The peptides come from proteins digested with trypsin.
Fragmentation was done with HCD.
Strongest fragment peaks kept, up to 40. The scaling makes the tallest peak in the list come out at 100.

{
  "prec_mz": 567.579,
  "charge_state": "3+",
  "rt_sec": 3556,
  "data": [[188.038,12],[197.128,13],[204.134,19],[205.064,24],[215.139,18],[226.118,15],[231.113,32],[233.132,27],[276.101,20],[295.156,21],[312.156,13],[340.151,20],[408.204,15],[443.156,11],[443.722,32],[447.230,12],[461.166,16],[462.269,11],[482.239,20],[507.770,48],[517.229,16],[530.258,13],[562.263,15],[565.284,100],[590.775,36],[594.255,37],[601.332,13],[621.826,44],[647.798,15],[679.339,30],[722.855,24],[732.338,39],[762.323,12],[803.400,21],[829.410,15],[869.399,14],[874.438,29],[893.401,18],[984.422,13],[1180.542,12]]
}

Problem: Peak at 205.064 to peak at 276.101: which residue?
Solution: Delta = 71.037; match: alanine (A) (residue mass 71.037).

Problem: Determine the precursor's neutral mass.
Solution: 1699.715 Da, the result of (m/z minus 1.00728) times 3.

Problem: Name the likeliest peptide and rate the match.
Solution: GM[+15.9949]AMNPVDHPMGGGEGK [0.99]

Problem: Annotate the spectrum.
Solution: y2 204.134, y8 732.338, y9 869.399, y10 984.422, y12 1180.542, y12++ 590.775, y13++ 647.798, b2 205.064, b3 276.101, int(PVD) 312.156

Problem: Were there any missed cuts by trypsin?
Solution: It has none.